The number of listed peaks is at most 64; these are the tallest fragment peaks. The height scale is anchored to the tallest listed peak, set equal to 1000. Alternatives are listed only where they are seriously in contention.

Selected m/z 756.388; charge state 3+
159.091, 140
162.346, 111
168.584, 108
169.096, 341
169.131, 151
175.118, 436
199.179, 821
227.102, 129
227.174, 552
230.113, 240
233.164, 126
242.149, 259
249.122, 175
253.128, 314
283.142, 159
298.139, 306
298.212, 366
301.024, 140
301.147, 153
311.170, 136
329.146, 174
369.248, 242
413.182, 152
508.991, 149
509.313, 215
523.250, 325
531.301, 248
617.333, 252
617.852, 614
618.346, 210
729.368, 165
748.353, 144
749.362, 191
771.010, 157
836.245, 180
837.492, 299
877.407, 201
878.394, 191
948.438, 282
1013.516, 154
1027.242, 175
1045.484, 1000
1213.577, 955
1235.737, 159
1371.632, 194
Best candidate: IIAAVSAAAQGTPAPAEMAQWGR - 90%
Calculated mass: 2266.1528 Da | Backbone bonds with an ion: 10 of 22 | Organism: Nitrospira moscoviensis | Order taken from the database: V5-Q10, G11-T12, P13-A14, M18-G22
Ions assigned: 159.09 imm. W; 169.10 int PA; 175.12 y1; 199.18 a2; 227.17 b2; 230.11 int SAA; 242.15 int AAV; 298.14 int PAE; 298.21 b3; 301.15 int SAAA; 369.25 b4; 523.25 y9(2+); 748.35 y6; 877.41 y7; 948.44 y8; 1045.48 y9; 1213.58 y11; 1371.63 y13

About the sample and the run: Species: Nitrospira moscoviensis. Experimental condition: run type: fraction series; strain: M-1; genome: NZ_CP011801.1; material: cells; medium: NOB mineral salts medium with nitrite; setting: membrane bioreactor, steady state; extract: soluble protein fraction, high pH reversed-phase fractionated; fraction: high pH fraction 8. Enzyme used for proteolysis: trypsin. The peptides were measured on Q Exactive.